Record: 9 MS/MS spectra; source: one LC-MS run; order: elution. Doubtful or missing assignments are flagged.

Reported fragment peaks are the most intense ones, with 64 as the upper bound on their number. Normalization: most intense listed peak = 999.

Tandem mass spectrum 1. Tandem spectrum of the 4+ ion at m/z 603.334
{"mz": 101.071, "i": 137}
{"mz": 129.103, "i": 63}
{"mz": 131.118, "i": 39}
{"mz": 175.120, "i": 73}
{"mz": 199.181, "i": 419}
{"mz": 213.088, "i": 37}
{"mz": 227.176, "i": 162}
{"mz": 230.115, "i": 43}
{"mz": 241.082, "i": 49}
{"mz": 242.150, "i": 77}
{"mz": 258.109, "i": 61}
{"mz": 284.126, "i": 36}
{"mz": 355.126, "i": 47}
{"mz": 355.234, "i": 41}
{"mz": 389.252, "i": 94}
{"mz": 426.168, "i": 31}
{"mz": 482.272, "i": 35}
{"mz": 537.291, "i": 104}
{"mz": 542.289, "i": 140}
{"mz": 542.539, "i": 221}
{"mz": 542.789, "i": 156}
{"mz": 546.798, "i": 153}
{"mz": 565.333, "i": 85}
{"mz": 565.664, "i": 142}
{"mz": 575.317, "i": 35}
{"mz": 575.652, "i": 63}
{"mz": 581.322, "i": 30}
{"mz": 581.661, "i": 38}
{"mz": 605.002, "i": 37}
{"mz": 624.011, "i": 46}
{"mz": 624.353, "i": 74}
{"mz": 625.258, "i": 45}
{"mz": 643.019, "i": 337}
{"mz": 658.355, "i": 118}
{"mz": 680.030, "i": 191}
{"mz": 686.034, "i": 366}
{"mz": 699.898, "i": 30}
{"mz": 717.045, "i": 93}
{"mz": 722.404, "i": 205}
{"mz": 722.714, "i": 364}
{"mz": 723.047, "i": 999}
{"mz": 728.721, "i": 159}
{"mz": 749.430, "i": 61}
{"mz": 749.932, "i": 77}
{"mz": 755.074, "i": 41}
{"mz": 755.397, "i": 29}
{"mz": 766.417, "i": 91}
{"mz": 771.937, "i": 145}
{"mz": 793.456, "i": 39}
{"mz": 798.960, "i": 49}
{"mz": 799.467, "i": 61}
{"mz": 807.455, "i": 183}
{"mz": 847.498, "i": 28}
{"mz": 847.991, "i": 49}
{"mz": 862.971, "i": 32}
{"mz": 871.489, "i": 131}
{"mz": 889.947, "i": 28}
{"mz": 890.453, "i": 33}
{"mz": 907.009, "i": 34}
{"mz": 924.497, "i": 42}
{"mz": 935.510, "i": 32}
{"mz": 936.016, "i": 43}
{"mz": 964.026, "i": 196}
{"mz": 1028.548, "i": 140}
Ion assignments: 175.120 [y1 +R], 389.252 [y3 +TI], 537.291 [y10++], 658.355 [y12++ +LE], 722.404 [y13++ +K], 771.937 [y14++ +V], 807.455 [y15++ +A], 871.489 [y16++ +Q], 581.322 [y16+++], 907.009 [y17++ +A], 605.002 [y17+++], 935.510 [y18++ +G], 624.011 [y18+++], 964.026 [y19++ +G], 643.019 [y19+++], 1028.548 [y20++ +E], 686.034 [y20+++], 728.721 [y21+++ +Q], 766.417 [y22+++ +L], 227.176 [b2 +IL], 355.234 [b3 +Q], 862.971 [y16-NH3++], 199.181 [a2], 230.115 [internal QE-CO], 242.150 [internal LQ], 258.109 [internal QE], 101.071 [Imm-Q], 581.661 [y16+++ isotope], 936.016 [y18++ isotope]
Putative IDs:
- ILQEGGAQAVKLEGGQE[+14.0157]VAD[+14.0157]TIR [speculative]
- ILQEGGAQAVKLE[+14.0157]GGQE[+14.0157]VADTIR [speculative]
- ILQEGGAQAVKLE[+14.0157]GGQEVAD[+14.0157]TIR [speculative]
- ILQEGGAQAVK[+14.0157]LE[+14.0157]GGQEVADTIR [speculative]
Localization is not certain.

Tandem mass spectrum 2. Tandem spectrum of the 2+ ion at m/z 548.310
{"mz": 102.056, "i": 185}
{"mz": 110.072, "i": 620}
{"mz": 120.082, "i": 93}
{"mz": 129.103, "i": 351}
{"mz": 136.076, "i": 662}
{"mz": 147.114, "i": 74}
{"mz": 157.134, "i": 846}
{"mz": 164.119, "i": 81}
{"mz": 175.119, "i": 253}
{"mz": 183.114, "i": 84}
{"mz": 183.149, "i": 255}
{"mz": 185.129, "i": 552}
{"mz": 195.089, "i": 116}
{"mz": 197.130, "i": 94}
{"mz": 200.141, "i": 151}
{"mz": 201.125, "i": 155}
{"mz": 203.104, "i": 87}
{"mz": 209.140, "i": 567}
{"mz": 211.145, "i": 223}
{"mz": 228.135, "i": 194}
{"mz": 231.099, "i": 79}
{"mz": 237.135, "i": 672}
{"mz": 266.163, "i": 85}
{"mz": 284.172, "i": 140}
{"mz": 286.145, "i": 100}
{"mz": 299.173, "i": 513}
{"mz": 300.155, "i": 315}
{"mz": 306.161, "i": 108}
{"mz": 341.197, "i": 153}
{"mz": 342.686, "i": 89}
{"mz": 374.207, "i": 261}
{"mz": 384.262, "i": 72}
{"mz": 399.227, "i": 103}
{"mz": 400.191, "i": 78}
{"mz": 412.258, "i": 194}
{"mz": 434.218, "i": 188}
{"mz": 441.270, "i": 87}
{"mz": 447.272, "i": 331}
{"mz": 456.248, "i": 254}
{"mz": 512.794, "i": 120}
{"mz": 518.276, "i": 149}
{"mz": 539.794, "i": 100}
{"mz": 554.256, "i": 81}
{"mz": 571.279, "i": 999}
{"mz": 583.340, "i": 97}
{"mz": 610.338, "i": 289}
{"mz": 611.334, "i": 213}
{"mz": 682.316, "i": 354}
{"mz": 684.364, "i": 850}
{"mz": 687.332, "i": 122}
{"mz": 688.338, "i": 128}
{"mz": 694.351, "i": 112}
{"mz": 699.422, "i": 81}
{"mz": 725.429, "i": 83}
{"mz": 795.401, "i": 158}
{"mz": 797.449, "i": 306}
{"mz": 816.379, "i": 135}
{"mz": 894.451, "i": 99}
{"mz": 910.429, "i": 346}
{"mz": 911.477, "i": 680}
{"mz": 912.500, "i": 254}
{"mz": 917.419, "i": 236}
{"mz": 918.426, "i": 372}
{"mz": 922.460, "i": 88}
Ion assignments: 175.119 [y1 +R], 306.161 [y2 +M], 434.218 [y3 +Q], 571.279 [y4 +H], 286.145 [y4++], 684.364 [y5 +I], 342.686 [y5++], 797.449 [y6 +L], 399.227 [y6++], 456.248 [y7++ +N], 512.794 [y8++ +L], 185.129 [b2 +AL], 299.173 [b3 +N], 412.258 [b4 +L], 554.256 [y4-NH3], 157.134 [a2], 384.262 [a4], 539.794 [p-NH3++], 200.141 [internal LN-CO], 228.135 [internal LN], 110.072 [Imm-H]
Putative IDs:
- ALNLIHQMR [firm]

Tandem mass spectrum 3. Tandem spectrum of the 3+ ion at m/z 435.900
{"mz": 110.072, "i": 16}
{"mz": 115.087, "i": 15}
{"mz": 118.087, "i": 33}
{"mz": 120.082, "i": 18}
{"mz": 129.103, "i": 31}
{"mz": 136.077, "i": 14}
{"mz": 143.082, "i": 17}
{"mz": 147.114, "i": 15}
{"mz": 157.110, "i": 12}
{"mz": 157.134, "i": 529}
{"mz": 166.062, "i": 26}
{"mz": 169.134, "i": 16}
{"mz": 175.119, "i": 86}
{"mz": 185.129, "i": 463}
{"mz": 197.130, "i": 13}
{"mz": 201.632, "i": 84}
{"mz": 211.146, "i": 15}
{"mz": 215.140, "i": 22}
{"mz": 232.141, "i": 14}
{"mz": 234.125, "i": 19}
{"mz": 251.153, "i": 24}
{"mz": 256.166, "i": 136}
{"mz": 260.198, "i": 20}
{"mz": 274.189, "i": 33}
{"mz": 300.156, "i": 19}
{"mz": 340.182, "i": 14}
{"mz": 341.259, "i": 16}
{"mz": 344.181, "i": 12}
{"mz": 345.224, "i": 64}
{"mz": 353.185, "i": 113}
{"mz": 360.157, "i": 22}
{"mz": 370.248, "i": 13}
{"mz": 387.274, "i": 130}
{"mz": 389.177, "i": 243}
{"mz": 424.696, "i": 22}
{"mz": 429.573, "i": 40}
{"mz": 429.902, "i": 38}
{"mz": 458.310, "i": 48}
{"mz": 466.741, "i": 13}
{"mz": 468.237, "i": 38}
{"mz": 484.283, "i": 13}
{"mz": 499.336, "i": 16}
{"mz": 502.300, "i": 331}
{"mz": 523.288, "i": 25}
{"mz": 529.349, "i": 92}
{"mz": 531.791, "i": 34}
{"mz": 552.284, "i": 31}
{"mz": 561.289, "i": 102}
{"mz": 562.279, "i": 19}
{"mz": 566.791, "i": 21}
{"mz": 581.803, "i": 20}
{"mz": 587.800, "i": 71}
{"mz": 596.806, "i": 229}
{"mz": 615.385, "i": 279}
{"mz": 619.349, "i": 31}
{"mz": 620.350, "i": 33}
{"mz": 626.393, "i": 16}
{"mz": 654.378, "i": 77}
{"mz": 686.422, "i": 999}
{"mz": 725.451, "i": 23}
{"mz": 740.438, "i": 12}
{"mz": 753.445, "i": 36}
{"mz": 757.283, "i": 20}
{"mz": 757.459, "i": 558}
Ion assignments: 175.119 [y1 +R], 232.141 [y2 +G], 345.224 [y3 +I], 458.310 [y4 +L], 529.349 [y5 +A], 468.237 [y9++], 561.289 [y11++ +SV], 596.806 [y12++ +A], 185.129 [b2 +IA], 157.110 [y1-H2O], 552.284 [y11-H2O++], 587.800 [y12-H2O++], 157.134 [a2], 429.902 [p-H2O+++]
Putative IDs:
- IASVPVGDALIGR plus a calcium ion in place of two protons (+37.947 Da), site not determined [good]

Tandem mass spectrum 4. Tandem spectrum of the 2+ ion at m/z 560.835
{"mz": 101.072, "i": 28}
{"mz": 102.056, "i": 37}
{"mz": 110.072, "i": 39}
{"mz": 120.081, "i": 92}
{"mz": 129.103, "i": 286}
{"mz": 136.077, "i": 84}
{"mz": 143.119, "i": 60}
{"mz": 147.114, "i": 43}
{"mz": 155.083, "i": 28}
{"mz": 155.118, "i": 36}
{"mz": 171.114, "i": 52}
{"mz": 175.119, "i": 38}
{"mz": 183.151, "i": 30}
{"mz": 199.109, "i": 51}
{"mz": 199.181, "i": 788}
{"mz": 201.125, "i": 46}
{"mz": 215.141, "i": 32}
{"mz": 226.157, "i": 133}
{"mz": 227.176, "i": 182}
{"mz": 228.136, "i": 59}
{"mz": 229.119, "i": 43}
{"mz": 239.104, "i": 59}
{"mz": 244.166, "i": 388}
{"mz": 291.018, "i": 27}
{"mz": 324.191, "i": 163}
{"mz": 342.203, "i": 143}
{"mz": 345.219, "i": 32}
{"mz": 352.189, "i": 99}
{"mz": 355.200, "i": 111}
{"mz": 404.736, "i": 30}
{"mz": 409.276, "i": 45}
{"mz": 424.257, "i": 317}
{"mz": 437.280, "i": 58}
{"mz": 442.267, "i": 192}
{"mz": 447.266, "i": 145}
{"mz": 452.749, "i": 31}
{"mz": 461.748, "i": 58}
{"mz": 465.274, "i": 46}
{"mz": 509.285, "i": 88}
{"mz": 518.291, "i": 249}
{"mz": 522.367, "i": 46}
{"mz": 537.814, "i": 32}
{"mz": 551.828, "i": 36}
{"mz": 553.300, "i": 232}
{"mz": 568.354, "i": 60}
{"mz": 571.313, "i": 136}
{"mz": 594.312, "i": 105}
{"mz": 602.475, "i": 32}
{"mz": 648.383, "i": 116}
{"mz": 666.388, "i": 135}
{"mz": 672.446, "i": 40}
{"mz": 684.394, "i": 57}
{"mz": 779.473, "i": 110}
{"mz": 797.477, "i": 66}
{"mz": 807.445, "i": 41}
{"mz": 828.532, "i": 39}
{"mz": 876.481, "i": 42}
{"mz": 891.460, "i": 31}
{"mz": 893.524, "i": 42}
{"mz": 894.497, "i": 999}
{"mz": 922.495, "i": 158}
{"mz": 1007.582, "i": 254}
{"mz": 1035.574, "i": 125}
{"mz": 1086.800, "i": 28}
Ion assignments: 147.114 [y1 +K], 244.166 [y2 +P], 345.219 [y3 +T], 442.267 [y4 +P], 571.313 [y5 +E], 684.394 [y6 +L], 797.477 [y7 +I], 894.497 [y8 +D[-18.0106]], 1007.582 [y9 +I], 227.176 [b2 +LI], 324.191 [b3 +D[-18.0106]], 437.280 [b4 +I], 129.103 [y1-H2O], 226.157 [y2-H2O], 424.257 [y4-H2O], 553.300 [y5-H2O], 666.388 [y6-H2O], 779.473 [y7-H2O], 876.481 [y8-H2O], 199.181 [a2], 551.828 [p-H2O++], 171.114 [internal PT-CO], 199.109 [internal PT], 102.056 [Imm-E]
Putative IDs:
- LID[-18.0106]ILEPTPK [good]

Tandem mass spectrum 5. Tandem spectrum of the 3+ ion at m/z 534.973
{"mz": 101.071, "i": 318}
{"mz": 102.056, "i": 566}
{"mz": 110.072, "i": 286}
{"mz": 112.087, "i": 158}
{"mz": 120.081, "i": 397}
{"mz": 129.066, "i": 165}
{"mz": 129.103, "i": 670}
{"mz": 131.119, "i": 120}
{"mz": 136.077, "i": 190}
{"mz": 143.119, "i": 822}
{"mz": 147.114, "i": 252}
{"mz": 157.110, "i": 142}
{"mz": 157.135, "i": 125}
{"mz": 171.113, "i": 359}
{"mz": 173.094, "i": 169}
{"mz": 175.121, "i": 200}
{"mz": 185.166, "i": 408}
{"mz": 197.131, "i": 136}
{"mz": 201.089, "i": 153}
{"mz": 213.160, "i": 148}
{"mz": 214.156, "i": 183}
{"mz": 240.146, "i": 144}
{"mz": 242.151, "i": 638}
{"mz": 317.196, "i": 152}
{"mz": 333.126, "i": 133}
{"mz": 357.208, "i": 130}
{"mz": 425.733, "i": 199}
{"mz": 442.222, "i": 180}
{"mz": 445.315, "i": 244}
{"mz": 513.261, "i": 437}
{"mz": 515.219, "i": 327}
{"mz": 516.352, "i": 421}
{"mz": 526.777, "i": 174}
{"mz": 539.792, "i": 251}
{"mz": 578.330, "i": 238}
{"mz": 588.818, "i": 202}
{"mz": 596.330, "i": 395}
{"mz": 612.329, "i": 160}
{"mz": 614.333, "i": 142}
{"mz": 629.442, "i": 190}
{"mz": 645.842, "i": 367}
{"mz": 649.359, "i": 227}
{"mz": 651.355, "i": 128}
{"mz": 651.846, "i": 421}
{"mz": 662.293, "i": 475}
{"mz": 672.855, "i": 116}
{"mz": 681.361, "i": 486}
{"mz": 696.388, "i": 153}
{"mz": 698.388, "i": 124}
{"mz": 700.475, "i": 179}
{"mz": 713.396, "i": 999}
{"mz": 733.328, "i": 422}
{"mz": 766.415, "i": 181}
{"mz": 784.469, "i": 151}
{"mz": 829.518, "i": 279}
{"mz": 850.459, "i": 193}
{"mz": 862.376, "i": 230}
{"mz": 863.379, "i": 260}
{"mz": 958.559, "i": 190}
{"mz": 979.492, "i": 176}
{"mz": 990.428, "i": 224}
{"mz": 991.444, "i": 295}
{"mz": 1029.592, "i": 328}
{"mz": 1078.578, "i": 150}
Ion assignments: 175.121 [y1 +R], 317.196 [y3 +AA], 713.396 [y7], 357.208 [y7++], 850.459 [y8 +H], 425.733 [y8++], 979.492 [y9 +E], 1078.578 [y10 +V], 539.792 [y10++], 596.330 [y11++ +I], 171.113 [b2 +GI], 157.110 [y1-H2O], 651.355 [y12-H2O++], 651.846 [y12-NH3++], 143.119 [a2], 101.071 [Imm-Q], 102.056 [Imm-E], 110.072 [Imm-H], 112.087 [Imm-R-NH3]
Putative IDs:
- GIIQIVEHPALDAAR [firm]

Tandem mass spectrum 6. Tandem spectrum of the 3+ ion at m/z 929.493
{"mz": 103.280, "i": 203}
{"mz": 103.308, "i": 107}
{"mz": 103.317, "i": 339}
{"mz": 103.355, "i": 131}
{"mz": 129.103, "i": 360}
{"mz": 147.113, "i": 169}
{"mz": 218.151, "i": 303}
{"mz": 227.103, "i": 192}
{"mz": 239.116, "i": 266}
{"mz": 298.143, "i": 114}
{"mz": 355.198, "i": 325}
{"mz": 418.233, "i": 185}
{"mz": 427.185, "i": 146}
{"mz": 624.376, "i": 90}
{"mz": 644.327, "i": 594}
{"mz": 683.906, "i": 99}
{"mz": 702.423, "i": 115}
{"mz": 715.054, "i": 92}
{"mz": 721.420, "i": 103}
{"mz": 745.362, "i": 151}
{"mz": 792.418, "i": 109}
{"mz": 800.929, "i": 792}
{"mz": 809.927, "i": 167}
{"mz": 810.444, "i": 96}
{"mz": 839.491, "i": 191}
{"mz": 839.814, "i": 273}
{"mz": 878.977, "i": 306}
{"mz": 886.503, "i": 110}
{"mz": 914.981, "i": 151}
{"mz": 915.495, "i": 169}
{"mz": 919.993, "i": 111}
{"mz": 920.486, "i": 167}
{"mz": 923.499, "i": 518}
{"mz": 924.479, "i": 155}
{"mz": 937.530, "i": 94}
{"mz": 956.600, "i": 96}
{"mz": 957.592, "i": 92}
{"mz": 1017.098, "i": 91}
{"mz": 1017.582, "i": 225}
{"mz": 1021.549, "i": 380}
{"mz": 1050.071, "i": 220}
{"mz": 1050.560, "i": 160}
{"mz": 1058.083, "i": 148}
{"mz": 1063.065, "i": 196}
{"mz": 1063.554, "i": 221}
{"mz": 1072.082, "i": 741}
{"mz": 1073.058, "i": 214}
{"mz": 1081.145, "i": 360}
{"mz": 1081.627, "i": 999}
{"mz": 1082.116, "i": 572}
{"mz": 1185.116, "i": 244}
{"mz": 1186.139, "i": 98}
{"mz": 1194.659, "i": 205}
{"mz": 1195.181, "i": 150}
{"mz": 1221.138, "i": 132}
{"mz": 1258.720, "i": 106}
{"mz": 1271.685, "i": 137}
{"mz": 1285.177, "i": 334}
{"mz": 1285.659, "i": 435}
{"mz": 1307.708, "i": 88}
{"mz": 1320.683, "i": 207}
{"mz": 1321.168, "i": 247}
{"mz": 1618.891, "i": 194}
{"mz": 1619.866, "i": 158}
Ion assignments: no assignments
Putative IDs: no confident match

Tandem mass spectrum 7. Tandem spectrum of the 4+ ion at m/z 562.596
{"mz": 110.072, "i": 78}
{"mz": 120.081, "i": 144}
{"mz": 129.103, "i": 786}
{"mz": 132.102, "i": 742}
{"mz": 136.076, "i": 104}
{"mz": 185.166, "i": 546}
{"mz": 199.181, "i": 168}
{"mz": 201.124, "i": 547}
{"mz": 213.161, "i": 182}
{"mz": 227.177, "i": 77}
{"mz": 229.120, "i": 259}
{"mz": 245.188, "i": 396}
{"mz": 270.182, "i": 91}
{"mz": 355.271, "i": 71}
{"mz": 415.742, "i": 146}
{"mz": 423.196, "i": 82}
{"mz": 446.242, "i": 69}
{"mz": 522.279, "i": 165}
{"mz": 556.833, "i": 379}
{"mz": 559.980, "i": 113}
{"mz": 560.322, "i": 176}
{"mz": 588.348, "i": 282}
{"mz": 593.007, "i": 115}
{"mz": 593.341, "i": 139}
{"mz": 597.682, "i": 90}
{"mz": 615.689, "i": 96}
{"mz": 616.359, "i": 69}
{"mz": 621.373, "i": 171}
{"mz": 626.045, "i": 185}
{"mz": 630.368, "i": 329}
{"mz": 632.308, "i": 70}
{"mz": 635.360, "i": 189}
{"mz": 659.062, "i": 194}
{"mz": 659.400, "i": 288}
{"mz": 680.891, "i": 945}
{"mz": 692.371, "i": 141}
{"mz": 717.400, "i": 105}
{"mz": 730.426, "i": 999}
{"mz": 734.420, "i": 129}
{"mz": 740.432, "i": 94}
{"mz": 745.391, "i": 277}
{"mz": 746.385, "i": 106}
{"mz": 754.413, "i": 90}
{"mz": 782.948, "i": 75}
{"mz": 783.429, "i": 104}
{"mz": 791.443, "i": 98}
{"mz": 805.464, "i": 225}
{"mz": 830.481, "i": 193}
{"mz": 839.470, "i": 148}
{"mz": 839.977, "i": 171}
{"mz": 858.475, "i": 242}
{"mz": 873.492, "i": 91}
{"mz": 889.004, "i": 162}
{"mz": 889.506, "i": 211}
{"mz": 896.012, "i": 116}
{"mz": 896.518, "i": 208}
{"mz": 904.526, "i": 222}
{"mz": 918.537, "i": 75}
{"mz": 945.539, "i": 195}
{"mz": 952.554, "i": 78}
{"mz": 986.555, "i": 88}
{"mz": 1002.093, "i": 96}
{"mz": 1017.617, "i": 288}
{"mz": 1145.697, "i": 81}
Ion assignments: 132.102 [y1 +I], 245.188 [y2 +L], 213.161 [b2 +VL], 270.182 [b3 +G], 635.360 [b6 +LHD], 734.420 [b7 +V], 791.443 [b8 +G], 904.526 [b9 +L], 1017.617 [b10 +L], 1145.697 [b11 +K], 889.004 [b17++], 593.007 [b17+++], 945.539 [b18++ +I], 1002.093 [b19++ +I], 227.177 [y2-H2O], 185.166 [a2], 355.271 [internal LLK], 446.242 [internal KPGY], 632.308 [internal PGYKAD], 110.072 [Imm-H], 136.076 [Imm-Y], 593.341 [b17+++ isotope], 889.506 [b17++ isotope]
Putative IDs:
- VLGLHDVGLLKPGYKADIILI [firm]

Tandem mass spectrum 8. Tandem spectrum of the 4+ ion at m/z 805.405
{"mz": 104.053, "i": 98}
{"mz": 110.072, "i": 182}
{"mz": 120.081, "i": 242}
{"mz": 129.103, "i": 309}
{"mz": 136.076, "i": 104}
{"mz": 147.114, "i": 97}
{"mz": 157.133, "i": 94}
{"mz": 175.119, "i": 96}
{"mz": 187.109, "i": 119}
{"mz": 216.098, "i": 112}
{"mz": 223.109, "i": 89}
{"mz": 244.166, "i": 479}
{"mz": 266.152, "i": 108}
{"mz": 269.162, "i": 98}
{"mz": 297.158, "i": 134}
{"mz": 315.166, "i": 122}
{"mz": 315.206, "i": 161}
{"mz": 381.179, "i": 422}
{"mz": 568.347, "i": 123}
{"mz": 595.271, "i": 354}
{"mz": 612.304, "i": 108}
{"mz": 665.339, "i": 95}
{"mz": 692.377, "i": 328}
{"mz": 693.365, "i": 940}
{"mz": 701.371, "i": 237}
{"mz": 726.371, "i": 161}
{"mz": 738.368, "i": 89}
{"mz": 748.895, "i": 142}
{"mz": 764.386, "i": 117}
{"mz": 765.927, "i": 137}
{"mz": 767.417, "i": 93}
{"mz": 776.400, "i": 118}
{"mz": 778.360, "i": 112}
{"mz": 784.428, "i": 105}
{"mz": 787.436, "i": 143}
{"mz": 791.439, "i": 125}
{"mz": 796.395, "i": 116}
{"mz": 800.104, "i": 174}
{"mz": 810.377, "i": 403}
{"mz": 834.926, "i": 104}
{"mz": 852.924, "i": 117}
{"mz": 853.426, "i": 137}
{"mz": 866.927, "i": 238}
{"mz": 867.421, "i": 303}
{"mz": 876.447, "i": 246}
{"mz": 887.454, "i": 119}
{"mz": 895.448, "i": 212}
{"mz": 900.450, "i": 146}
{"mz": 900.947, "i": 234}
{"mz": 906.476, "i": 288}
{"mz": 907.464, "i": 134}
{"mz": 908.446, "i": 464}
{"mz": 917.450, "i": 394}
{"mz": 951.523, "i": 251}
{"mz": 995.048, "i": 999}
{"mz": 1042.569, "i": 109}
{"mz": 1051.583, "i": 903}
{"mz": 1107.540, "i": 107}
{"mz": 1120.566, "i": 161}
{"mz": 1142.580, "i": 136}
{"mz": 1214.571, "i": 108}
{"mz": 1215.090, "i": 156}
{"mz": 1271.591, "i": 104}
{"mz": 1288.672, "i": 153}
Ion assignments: no assignments
Putative IDs: no reliable match

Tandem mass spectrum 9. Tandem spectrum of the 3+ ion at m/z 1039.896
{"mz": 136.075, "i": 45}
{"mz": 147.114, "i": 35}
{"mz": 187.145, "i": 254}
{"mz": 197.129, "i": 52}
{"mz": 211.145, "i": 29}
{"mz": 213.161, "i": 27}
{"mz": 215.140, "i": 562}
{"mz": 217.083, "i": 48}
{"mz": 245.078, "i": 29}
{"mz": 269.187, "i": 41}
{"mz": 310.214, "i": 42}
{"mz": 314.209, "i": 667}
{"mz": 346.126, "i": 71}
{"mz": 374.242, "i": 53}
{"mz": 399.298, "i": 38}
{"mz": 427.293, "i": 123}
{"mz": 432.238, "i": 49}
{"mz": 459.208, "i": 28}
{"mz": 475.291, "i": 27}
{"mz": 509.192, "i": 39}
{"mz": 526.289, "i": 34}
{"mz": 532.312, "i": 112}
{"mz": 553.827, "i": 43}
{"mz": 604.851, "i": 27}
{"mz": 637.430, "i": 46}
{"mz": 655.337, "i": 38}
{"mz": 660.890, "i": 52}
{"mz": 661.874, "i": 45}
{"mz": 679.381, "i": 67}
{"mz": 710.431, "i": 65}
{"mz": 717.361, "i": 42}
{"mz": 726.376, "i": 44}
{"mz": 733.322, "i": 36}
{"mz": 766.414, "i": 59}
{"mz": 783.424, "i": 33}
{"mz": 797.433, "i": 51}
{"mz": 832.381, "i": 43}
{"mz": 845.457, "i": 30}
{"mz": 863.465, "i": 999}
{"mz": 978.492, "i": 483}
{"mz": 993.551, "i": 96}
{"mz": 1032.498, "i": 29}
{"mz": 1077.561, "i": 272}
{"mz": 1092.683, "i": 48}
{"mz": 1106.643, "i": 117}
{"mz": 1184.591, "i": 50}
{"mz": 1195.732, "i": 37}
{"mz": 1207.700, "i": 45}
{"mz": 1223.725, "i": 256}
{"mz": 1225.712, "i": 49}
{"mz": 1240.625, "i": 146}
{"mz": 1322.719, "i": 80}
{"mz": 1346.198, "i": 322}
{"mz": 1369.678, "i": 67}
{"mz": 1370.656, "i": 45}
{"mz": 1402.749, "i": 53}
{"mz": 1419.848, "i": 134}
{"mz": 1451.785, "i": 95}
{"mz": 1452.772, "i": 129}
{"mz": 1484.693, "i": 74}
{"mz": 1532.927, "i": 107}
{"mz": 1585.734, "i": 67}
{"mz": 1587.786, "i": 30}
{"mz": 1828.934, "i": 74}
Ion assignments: 147.114 [y1 +K], 374.242 [y4 +GAV], 475.291 [y5 +T], 532.312 [y6 +G], 679.381 [y7 +F], 766.414 [y8 +S], 863.465 [y9 +P], 432.238 [y9++], 978.492 [y10 +D], 1077.561 [y11 +V], 1240.625 [y12 +Y], 1369.678 [y13 +E], 1184.591 [y22++], 1346.198 [y25++ +PLL], 1402.749 [y26++ +L], 215.140 [b2 +TL], 314.209 [b3 +V], 427.293 [b4 +L], 637.430 [b6 +PL], 1092.683 [b10], 845.457 [y9-H2O], 197.129 [b2-H2O], 187.145 [a2], 399.298 [a4], 211.145 [internal LP], 213.161 [internal LV], 310.214 [internal VLP], 136.075 [Imm-Y]
Putative IDs:
- TLVLPLLGREM[+15.9949]PVIAD[+14.0157]EYVDPSFGTGAVK [tentative]
- TLVLPLLGR[+14.0157]EM[+15.9949]PVIADEYVDPSFGTGAVK [speculative]
- TLVLPLLGRE[+14.0157]M[+15.9949]PVIADEYVDPSFGTGAVK [speculative]
Localization is not certain.

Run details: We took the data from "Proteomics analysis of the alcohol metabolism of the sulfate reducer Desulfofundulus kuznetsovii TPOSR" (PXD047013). The biological source of the sample is Desulfofundulus sp. TPOSR. Sample details: strain: TPOSR (DSM 110707); genome: GCF_011393055.1; material: cells; treatment: lactate (20 mM) as electron donor; time: mid-exponential phase. Proteins were cut into peptides with trypsin. Mass spectrometer Orbitrap Exploris 480, fragmentation HCD.